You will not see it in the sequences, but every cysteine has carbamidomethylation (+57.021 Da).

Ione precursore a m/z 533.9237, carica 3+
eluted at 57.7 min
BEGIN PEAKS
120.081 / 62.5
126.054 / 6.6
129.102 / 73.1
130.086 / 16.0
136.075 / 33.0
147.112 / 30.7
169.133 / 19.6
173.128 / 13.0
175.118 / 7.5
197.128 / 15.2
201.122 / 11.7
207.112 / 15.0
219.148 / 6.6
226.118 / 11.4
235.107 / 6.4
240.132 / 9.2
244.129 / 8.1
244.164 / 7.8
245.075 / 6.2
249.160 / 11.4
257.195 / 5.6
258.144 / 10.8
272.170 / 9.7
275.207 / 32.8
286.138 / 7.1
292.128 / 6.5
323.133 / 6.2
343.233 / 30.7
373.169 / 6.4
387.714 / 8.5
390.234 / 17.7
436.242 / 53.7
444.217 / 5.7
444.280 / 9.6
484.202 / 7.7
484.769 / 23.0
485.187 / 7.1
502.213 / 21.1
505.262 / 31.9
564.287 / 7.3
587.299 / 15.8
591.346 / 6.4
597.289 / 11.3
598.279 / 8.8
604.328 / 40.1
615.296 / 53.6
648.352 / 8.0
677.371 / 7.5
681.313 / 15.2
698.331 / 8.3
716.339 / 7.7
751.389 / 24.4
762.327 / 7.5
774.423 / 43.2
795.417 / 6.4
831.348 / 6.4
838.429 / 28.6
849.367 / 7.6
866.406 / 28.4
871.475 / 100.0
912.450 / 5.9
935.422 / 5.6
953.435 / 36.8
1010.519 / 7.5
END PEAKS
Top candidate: KEDELM(+15.99)SFVDDKK
Estimated confidence: firm, 99%
PTMs: oxidation on M6; Calculated mass: 1598.7498 Da; Precursor mass error: -0.3 ppm; Cleavages seen: 11 of 12; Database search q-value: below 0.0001; Source protein: Thioredoxin-related transmembrane protein 1,Thioredoxin-related transmembrane protein 4 (MEDL_69172, A0A8S3VL69); Residues: 88-100; Taxon: Mytilus edulis
Peak labels: 120.081 (immonium F); 129.102 (y(1)-H2O+); 130.086 (y(1)-NH3+); 147.112 (y(1)+); 240.132 (b(2)-H2O+); 244.129 (y(4)-H2O++); 257.195 (y(2)-H2O+); 258.144 (b(2)+); 275.207 (y(2)+); 373.169 (b(3)+); 390.234 (y(3)+); 484.202 (b(4)-H2O+); 485.187 (b(4)-NH3+); 502.213 (b(4)+); 505.262 (y(4)+); 587.299 (y(5)-NH3+); 597.289 (b(5)-H2O+); 604.328 (y(5)+); 615.296 (b(5)+); 698.331 (b(6)-CH4SO+); 751.389 (y(6)+); 762.327 (b(6)+); 831.348 (b(7)-H2O+); 838.429 (y(7)+); 849.367 (b(7)+)
Likely interfering peptide: VPPPINQFR, charge 2, m/z 534.30; its peaks: 175.118 (y(1)+); 197.128 (b(2)+); 564.287 (y(4)+); 677.371 (y(5)+); 774.423 (y(6)+); 871.475 (y(7)+)

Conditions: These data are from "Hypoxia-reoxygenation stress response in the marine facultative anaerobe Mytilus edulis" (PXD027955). The specimen is from Mytilus edulis. Recorded for this sample: material: digestive gland mitochondria; extract: phosphoprotein enrichment; treatment: normoxic control. Enzyme used for proteolysis: trypsin. Instrument used: Q Exactive.